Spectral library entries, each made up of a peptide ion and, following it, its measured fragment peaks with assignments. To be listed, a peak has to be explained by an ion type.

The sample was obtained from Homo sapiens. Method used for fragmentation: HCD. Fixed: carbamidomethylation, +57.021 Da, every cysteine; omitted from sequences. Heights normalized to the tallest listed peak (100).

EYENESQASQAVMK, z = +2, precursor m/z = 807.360
129.1020;32 [y1-H2O]
136.0760;55 [Y immonium]
143.1176;16 [int(AV-CO)]
147.1129;32 [y1]
171.1125;22 [int(AV)]
226.0826;12 [int(EN-H2O)]
244.0924;32 [int(EN)]
265.1191;23 [a2]
278.1537;80 [y2]
377.2228;33 [y3]
448.2589;20 [y4]
663.3491;84 [y6]
734.3878;71 [y7]
862.4565;22 [y8]
949.4814;100 [y9]
1192.5687;29 [y11]
Match confidence: 0.99

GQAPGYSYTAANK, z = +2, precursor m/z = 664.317
127.0864;6 [int(PG-CO)]
129.1020;14 [y1-H2O]
136.0757;12 [Y immonium]
155.0809;19 [int(PG)]
169.0601;21 [b2-NH3]
186.0870;100 [b2]
226.1172;5 [int(APG)]
251.1009;3 [int(YS)]
257.1241;23 [b3]
261.1553;5 [y2]
337.1518;3 [b4-NH3]
403.2264;5 [y4]
405.1740;4 [int(PGYS)]
504.2759;6 [y5]
536.2587;71 [y10(2+)]
571.7720;6 [y11(2+)]
667.3345;6 [y6]
754.3724;19 [y7]
917.4311;11 [y8]
925.4002;5 [b9]
974.4560;27 [y9]
1071.5087;62 [y10]
1142.5303;13 [y11]
Match confidence: 0.99